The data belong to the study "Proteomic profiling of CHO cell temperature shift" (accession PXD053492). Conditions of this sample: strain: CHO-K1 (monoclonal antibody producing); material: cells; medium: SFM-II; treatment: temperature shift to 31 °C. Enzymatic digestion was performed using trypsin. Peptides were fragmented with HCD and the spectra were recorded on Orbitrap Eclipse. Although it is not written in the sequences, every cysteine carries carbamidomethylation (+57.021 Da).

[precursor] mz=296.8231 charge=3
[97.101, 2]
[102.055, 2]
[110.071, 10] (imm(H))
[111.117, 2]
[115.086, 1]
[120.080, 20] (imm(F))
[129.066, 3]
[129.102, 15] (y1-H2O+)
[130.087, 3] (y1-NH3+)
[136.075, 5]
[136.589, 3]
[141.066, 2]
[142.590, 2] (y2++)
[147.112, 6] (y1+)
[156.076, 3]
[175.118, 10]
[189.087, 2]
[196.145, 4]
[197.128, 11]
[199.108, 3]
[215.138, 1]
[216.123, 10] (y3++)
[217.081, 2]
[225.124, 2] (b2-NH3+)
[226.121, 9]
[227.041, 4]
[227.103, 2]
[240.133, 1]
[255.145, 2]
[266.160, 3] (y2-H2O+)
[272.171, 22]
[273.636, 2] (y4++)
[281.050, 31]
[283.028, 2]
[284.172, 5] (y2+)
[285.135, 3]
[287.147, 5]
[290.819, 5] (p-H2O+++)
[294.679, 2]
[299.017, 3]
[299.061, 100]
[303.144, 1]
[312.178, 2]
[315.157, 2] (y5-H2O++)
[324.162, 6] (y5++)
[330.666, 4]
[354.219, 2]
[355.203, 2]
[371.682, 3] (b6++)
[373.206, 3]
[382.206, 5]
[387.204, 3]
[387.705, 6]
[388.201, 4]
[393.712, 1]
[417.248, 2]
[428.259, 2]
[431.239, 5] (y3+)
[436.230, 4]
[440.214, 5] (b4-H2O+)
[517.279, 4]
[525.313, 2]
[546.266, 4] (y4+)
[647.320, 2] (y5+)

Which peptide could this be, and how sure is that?
#1 QLTDFHK, probability 99%